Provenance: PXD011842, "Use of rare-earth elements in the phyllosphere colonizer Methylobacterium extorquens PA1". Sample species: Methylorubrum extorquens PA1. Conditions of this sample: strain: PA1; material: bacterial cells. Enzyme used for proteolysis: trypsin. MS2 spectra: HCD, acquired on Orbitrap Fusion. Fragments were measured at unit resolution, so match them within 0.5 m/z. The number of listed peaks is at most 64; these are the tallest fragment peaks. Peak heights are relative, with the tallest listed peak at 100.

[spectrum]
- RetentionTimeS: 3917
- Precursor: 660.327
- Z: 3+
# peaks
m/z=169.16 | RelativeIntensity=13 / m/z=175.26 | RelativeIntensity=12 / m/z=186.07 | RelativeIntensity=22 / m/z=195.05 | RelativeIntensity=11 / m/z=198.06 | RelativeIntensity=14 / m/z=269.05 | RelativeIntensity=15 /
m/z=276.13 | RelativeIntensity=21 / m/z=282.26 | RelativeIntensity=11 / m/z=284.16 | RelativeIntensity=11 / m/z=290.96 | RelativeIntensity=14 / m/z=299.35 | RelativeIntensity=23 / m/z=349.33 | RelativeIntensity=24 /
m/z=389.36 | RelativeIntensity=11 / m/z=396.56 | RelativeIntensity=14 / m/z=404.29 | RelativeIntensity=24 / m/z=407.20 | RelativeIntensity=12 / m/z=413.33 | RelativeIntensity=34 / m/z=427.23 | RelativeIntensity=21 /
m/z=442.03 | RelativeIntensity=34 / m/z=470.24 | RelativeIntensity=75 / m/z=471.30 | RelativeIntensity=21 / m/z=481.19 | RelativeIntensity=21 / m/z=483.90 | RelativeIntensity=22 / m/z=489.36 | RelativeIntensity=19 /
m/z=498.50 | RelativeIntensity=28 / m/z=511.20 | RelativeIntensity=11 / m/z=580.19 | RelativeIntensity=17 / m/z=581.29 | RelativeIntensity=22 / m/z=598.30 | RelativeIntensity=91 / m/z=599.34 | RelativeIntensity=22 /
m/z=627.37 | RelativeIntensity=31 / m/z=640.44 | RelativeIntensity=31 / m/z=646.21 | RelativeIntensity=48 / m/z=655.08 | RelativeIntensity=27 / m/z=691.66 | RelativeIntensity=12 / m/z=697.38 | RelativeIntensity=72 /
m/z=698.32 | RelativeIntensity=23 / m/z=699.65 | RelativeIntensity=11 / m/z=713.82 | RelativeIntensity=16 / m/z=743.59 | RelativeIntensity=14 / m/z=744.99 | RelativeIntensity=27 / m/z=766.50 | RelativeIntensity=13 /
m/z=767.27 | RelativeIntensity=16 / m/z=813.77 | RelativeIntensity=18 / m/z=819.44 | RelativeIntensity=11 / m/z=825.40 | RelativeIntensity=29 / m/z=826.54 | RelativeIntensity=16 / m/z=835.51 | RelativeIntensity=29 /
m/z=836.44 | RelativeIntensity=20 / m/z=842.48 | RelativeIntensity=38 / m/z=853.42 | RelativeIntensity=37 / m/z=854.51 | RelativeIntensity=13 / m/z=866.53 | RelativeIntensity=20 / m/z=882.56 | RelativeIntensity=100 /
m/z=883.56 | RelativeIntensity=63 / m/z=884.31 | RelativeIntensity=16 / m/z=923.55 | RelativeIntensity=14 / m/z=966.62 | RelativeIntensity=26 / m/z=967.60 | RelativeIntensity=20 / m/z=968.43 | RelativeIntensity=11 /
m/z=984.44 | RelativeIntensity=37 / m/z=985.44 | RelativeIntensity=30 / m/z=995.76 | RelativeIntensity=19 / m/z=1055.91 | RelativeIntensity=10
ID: [Carbamyl]-GPVGHGFASMLGQVQGHTR [0.75]
Measured neutral mass: 1977.959 Da
Interpreted peaks: y1 175.26 | b2 198.06 | y2 276.13 | y6 2+ 349.33 | y3 or y7 2+ 413.33 | b9 2+ 427.23 | y8 2+ 442.03 | y4 470.24 | y4 isotope 471.30 | b10-H2O 2+ 483.90 | y9 2+ 498.50 | y5-NH3 581.29 | y5 598.30 | y5 isotope 599.34 | y18 3+ 627.37 | b14 2+ 691.66 | y6 697.38 | y6 isotope 698.32 | y14 2+ 744.99 | b8 766.50 | y7 825.40 | y7 isotope 826.54 | b9 853.42 | b9 isotope 854.51 | y8 882.56 | y8 isotope 883.56 | b10 984.44 | b10 isotope 985.44